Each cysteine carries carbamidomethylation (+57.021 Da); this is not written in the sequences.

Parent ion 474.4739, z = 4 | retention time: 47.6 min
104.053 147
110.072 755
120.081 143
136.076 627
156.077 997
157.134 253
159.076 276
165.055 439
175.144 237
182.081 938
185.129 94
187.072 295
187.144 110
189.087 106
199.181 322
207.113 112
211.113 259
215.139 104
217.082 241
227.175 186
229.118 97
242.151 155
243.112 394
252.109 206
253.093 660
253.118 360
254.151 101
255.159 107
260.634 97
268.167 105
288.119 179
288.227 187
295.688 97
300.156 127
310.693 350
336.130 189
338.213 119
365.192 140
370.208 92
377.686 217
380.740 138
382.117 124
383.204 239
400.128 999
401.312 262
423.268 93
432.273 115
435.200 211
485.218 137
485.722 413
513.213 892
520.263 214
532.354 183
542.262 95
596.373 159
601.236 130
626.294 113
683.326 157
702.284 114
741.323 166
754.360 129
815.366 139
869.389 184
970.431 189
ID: DHM[Oxidation]ILDALTDAYHNIH
ID confidence: very high
PTMs: oxidation on M3
Chemical formula: C82H123N23O27S
Share of listed intensity explained: 66%
Bond coverage: 13 of 15
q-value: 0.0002
Precursor neutral mass: 1893.866 Da
Order taken from the database: D1-H2, N14-I15
Ions assigned:
- 104.053: immonium M
- 110.072: immonium H
- 136.076: immonium Y
- 156.077: y1
- 157.134: internal-AL-CO
- 159.076: internal-DA-CO
- 185.129: internal-AL
- 187.072: internal-DA
- 187.144: internal-LT-CO
- 189.087: internal-TD-CO
- 199.181: internal-IL-CO
- 215.139: internal-LT
- 217.082: internal-TD
- 227.175: internal-IL
- 229.118: internal-LD
- 252.109: internal-HN
- 253.093: b2
- 260.634: y4^2+
- 288.119: internal-TDA
- 300.156: internal-LDA
- 336.130: b3-CH4SO
- 365.192: y3-H2O
- 377.686: y6^2+
- 382.117: b3-H2O
- 383.204: y3
- 400.128: b3
- 435.200: y7^2+
- 485.218: a4
- 485.722: y8^2+
- 513.213: b4
- 520.263: y4
- 542.262: y9^2+
- 626.294: b5
- 683.326: y5
- 741.323: b6
- 754.360: y6
- 869.389: y7
- 970.431: y8

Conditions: The proteins were cleaved with trypsin. Tandem mass spectra were obtained on Q Exactive HF by means of HCD fragmentation.